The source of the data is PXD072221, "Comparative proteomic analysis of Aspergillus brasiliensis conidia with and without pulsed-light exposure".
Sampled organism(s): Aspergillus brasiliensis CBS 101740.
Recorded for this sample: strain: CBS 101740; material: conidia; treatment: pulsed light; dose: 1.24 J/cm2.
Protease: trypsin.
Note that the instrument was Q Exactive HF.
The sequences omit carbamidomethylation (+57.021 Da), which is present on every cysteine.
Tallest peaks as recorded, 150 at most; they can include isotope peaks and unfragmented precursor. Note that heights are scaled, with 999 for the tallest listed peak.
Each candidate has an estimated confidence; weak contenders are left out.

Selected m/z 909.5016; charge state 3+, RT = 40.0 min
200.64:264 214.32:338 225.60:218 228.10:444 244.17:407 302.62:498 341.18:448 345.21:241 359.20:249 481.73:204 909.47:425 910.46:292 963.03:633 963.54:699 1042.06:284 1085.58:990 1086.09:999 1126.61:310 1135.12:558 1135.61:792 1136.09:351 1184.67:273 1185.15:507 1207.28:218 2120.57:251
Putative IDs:
  ASSIVVSGTPIHRPNGQILANPTATPK	90%
Modifications: none | Molecular formula: C119H200N36O37 | Calculated monoisotopic mass: 2725.4875 Da | Mass error: -1.7 ppm | Matched intensity: 61% | Bond coverage: 7 of 26 | Protein match: Fumarylacetoacetase (ASPBRDRAFT_25267, A0A1L9V109) | Protein's organism: Aspergillus brasiliensis | Precursor neutral mass: 2725.483 Da | Residues the ladder does not order: A1-I4, G8-T9, P10-A24, P26-K27
What each peak is: 1086.09 (y21(2+) M+1) | 1085.58 (y21(2+)) | 1135.61 (y22(2+) M+1) | 963.03 (y18(2+)) | 1135.12 (y22(2+)) | 341.18 (b4-H2O) | 228.10 (b3-H2O) | 244.17 (y2) | 1126.61 (y22-NH3(2+)) | 1042.06 (y20(2+)) | 1184.67 (y23(2+)) | 359.20 (b4) | 345.21 (y3)